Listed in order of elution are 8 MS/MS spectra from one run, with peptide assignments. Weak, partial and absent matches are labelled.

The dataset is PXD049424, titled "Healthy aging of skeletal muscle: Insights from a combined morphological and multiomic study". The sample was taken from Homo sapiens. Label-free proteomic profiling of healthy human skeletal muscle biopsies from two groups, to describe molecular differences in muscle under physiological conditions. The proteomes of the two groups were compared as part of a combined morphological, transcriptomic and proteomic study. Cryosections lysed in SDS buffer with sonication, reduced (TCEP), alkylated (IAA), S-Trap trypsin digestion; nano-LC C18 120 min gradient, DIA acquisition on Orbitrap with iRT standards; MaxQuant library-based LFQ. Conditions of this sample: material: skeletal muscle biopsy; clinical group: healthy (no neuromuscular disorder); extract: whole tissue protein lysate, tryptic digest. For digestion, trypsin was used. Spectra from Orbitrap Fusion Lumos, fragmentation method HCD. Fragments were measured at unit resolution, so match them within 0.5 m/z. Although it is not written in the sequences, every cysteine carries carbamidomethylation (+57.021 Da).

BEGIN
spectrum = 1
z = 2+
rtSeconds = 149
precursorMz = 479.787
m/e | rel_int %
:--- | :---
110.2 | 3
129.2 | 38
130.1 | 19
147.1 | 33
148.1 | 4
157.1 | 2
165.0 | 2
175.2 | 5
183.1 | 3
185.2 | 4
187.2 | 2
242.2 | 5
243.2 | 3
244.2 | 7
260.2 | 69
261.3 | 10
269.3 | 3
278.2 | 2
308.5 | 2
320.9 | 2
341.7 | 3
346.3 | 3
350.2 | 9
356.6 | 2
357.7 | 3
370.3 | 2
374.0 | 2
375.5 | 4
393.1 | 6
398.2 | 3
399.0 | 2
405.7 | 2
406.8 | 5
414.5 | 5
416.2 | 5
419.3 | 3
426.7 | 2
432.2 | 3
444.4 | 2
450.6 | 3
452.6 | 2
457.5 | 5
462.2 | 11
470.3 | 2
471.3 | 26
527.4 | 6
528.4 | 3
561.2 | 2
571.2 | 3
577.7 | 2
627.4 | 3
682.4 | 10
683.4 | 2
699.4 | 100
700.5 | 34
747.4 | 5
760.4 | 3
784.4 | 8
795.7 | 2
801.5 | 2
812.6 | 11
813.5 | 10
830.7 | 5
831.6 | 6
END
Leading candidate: RKLEGDLK - medium, 80%
Neutral mass: 957.559 Da
Peak annotations: b6 = 699.4, y2 = 260.2, a1 = 129.2, b6 M+1 = 700.5, y1 = 147.1, b7 = 812.6, b6-NH3 = 682.4, b6²⁺ = 350.2, b4 = 527.4, y2-H2O = 242.2, b6-NH3 M+1 = 683.4, y5 = 561.2, a3 = 370.3

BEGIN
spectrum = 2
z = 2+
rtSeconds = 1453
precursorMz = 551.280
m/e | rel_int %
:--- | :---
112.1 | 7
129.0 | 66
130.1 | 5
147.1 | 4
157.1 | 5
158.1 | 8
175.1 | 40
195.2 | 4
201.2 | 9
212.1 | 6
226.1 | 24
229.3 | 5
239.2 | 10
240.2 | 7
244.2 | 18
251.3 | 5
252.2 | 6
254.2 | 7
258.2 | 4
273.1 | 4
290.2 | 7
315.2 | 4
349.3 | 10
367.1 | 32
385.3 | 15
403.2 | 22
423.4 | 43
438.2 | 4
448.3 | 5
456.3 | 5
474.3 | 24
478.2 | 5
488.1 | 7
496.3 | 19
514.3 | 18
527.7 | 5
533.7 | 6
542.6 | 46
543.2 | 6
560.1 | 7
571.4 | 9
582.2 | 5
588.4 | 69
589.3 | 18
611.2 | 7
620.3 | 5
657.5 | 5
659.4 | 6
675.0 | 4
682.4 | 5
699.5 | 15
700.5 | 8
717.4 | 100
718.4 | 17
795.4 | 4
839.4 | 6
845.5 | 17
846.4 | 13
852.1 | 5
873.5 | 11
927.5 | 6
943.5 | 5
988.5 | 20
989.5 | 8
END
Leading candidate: (fo)-LDKENAIDR - fairly high, 90%
PTMs: formylation on the N-terminus; Bond coverage: 7 of 8; Neutral mass: 1100.545 Da
Peak annotations: y6 = 717.4, y5 = 588.4, precursor-H2O²⁺ = 542.6, y7²⁺ = 423.4, y1 = 175.1, b3-H2O = 367.1, y4 = 474.3, y3 = 403.2, b4-H2O = 496.3, y5 M+1 = 589.3, b4 = 514.3, y6 M+1 = 718.4, y7 = 845.5, b6 = 699.5, b3 = 385.3, b2-H2O = 239.2, y5-NH3 = 571.4, b6 M+1 = 700.5, y1-NH3 = 158.1, y2 = 290.2, b8 = 927.5, y4-H2O = 456.3, b6-NH3 = 682.4, y1-H2O = 157.1, y8-NH3 = 943.5, b7-NH3 = 795.4, y2-NH3 = 273.1

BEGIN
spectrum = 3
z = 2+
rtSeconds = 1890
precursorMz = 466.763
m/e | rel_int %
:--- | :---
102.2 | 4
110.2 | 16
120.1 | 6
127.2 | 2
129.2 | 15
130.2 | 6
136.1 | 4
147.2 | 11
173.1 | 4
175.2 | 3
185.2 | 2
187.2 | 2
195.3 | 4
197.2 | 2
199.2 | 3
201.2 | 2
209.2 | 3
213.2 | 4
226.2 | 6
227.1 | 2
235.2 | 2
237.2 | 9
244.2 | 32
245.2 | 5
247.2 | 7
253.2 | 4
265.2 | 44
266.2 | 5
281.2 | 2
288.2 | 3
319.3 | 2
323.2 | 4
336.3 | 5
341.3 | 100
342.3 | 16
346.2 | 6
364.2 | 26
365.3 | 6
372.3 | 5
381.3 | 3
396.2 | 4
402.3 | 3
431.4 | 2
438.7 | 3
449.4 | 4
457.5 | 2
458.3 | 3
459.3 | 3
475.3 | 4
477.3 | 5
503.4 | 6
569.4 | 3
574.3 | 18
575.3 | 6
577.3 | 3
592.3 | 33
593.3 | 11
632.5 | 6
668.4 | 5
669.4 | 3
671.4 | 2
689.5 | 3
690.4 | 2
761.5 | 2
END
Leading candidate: (fo)-VHVIDPPK - fairly high, 85%
PTMs: formylation on the N-terminus; Bond coverage: 6 of 7; Protein's organism: Homo sapiens; Neutral mass: 931.511 Da
Peak annotations: y3 = 341.3, b2 = 265.2, b5 = 592.3, y2 = 244.2, b3 = 364.2, b5-H2O = 574.3, H immonium = 110.2, y1-H2O = 129.2, b5 M+1 = 593.3, y1 = 147.2, a2 = 237.2, b2-H2O = 247.2, y2-H2O = 226.2, b5-H2O M+1 = 575.3, b3 M+1 = 365.3, b3-H2O = 346.2, b4 = 477.3, y6 = 668.4, a4 = 449.4, y3-H2O = 323.2, b6 = 689.5, y5 = 569.4, b6-H2O = 671.4

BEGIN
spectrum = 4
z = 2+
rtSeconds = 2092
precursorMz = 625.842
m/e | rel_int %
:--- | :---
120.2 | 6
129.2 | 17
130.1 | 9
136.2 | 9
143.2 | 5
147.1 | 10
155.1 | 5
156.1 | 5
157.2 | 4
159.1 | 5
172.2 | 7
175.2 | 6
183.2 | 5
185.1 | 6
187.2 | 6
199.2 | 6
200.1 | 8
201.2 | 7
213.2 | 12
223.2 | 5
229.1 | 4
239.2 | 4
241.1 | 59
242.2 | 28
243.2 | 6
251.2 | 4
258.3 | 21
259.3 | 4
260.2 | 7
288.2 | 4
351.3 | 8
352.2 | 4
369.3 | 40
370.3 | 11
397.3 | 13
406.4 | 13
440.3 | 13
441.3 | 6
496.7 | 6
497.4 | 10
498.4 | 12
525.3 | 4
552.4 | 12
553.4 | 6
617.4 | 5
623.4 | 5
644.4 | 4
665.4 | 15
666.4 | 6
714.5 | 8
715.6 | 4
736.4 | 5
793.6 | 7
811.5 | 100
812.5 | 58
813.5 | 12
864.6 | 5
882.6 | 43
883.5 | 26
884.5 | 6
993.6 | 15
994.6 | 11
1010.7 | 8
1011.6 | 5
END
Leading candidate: (fo)-VIQAPSETHIK - fairly high, 85%
PTMs: formylation on the N-terminus; Bond coverage: 8 of 10; Protein's organism: Homo sapiens; Neutral mass: 1249.669 Da
Peak annotations: y7 = 811.5, b2 = 241.1, y7 M+1 = 812.5, y8 = 882.6, b3 = 369.3, y8 M+1 = 883.5, y1-H2O = 129.2, y9-NH3 = 993.6, b4 = 440.3, y7²⁺ = 406.4, y3 = 397.3, y4 = 498.4, a2 = 213.2, b3 M+1 = 370.3, y9-NH3 M+1 = 994.6, y1 = 147.1, y9 = 1010.7, y6 = 714.5, b3-H2O = 351.3, y2 = 260.2, y8-H2O = 864.6, b7-NH3 = 736.4, y9 M+1 = 1011.6, b2-H2O = 223.2, y6 M+1 = 715.6

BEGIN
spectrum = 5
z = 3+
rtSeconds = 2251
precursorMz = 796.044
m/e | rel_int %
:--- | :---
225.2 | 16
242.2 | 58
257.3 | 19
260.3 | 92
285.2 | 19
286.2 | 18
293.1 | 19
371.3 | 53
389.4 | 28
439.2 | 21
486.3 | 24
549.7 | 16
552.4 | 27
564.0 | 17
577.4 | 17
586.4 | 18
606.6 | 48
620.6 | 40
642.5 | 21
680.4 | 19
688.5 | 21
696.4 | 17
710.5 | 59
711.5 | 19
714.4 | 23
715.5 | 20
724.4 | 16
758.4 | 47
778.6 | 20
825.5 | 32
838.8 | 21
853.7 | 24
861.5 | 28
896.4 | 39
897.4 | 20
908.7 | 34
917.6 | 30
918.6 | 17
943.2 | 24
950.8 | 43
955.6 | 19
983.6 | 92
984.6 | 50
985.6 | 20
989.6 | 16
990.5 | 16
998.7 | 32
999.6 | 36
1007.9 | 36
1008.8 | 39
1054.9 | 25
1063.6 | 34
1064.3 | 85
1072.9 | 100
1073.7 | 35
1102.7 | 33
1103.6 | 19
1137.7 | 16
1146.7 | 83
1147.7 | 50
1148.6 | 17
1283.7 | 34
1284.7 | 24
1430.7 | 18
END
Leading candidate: LKEN(deam)GHFQFHYSADGTYELK as its M+1 isotope - fairly high, 90%
PTMs: deamidation on N4; Bond coverage: 15 of 19; Protein's organism: Homo sapiens; Neutral mass: 2385.110 Da (M+1 peak)
Peak annotations: y18²⁺ = 1072.9, y9 = 983.6, y2 = 260.3, y10 = 1146.7, y6 = 710.5, b2 = 242.2, b3 = 371.3, y9 M+1 = 984.6, y10 M+1 = 1147.7, y19³⁺ = 758.4, y16²⁺ = 950.8, b10²⁺ = 620.6, y8 = 896.4, y17²⁺ = 1007.9, b18²⁺ = 1063.6, b16-H2O²⁺ = 908.7, y11 = 1283.7, b9 = 1102.7, y7 = 825.5, b16²⁺ = 917.6, y3 = 389.4, y4 = 552.4, b18-H2O²⁺ or b18-NH3²⁺ = 1054.9, b4 = 486.3, y14²⁺ = 853.7, y11 M+1 = 1284.7, b14²⁺ = 838.8, y11²⁺ = 642.5, y8 M+1 = 897.4, b9 M+1 = 1103.6, y6 M+1 = 711.5, b6 = 680.4, b8 = 955.6, y12 = 1430.7, b2-NH3 = 225.2

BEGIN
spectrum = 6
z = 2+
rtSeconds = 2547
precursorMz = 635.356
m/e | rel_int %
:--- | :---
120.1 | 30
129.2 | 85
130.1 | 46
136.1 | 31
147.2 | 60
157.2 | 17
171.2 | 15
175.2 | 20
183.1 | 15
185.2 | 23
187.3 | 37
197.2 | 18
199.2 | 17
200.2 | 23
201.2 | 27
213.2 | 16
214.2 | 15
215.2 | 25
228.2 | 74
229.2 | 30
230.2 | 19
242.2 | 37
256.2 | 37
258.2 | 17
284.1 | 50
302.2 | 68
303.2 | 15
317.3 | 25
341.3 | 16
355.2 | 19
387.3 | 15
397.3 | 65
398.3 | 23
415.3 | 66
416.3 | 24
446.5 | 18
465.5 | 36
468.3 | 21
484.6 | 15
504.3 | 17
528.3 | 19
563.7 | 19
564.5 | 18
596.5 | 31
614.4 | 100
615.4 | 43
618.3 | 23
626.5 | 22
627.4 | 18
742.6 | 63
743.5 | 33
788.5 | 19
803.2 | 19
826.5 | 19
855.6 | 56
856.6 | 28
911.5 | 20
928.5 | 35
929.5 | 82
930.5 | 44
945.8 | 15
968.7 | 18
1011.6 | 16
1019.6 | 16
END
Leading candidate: (fo)-DGTLLKPAEGIK - fairly high, 85%
PTMs: formylation on the N-terminus; Bond coverage: 8 of 11; Protein's organism: Homo sapiens; Neutral mass: 1268.697 Da
Peak annotations: y6 = 614.4, y1-H2O = 129.2, b3 = 302.2, b4 = 415.3, b4-H2O = 397.3, y7 = 742.6, y1 = 147.2, y8 = 855.6, b3-H2O = 284.1, y6 M+1 = 615.4, y2-H2O = 242.2, y7 M+1 = 743.5, y8 M+1 = 856.6, b2 = 201.2, y3 = 317.3, b4 M+1 = 416.3, b4-H2O M+1 = 398.3, precursor-H2O²⁺ = 626.5, b5 = 528.3, y4 = 446.5, y9 = 968.7, b2-H2O = 183.1, a4 = 387.3

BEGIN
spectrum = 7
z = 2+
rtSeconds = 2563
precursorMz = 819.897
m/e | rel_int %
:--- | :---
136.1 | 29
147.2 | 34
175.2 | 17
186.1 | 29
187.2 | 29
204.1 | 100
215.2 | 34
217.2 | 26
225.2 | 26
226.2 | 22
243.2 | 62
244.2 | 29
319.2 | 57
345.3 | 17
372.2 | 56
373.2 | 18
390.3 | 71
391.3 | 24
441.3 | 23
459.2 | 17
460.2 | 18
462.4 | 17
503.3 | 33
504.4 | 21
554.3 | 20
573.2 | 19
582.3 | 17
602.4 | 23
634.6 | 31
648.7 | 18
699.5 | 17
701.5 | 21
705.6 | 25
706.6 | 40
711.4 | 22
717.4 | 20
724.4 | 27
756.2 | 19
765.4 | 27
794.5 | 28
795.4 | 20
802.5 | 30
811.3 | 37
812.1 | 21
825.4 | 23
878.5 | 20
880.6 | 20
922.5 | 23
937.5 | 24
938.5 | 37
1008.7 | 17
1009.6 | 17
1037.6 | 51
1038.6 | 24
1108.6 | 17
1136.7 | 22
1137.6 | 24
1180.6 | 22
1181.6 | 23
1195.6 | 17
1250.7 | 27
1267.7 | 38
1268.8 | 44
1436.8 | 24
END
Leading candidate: (fo)-TLESGDKYDVIADGK - fairly high, 90%
PTMs: formylation on the N-terminus; Bond coverage: 12 of 14; Protein's organism: Homo sapiens; Neutral mass: 1637.779 Da
Peak annotations: y2 = 204.1, y4 = 390.3, b2 = 243.2, y3 = 319.2, b3 = 372.2, b9 = 1037.6, y12 = 1267.7, precursor-H2O²⁺ = 811.3, y1 = 147.2, a2 = 215.2, y5 = 503.3, y12²⁺ = 634.6, Y immonium = 136.1, y2-H2O = 186.1, b2-H2O = 225.2, y4 M+1 = 391.3, b9 M+1 = 1038.6, y6 = 602.4, b4-H2O = 441.3, b8 = 922.5, b10 = 1136.7, y11 = 1180.6, y8 = 880.6, y7 = 717.4, b4 = 459.2, y9 = 1008.7, a10 = 1108.6

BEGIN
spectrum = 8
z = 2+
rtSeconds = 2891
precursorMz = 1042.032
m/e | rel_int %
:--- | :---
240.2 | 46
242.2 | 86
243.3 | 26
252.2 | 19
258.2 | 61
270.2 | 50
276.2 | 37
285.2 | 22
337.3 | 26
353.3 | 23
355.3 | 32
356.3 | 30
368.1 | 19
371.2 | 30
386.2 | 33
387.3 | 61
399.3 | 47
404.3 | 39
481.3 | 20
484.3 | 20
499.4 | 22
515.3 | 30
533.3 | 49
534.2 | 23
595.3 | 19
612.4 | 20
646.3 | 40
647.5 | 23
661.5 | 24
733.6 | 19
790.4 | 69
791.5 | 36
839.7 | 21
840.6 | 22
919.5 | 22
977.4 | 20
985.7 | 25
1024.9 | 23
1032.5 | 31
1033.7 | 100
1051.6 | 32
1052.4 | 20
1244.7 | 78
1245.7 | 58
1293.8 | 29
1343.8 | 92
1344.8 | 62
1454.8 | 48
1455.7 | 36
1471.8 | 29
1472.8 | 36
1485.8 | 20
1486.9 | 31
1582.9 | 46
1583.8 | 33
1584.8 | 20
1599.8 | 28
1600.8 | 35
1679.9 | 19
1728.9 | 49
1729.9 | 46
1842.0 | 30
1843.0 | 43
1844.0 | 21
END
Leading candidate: IKLEQQVDD(-h2o)LEGSLEQEK - low, 45%; or IKLEQQVD(-h2o)DLEGSLEQEK - low, 45%
Neutral mass: 2082.049 Da
Peak annotations under the best match: y12 = 1343.8, b2 = 242.2, y11 = 1244.7, y7 = 790.4, y12 M+1 = 1344.8, y11 M+1 = 1245.7, y15 = 1728.9, y4 = 533.3, y15 M+1 = 1729.9, y5 = 646.3, y3 = 404.3, y2 = 276.2, y7 M+1 = 791.5, b3 = 355.3, b9 = 1051.6, y9 = 1032.5, y16 = 1842.0, y13 = 1471.8, b11 = 1293.8, y14 = 1599.8, b3-H2O = 337.3, y17²⁺ = 985.7, y4 M+1 = 534.2, y8 = 919.5, b15²⁺ = 840.6, b7 = 839.7, b9 M+1 = 1052.4, b4 = 484.3, b5 = 612.4, b5-NH3 = 595.3, y6 = 733.6, b15 = 1679.9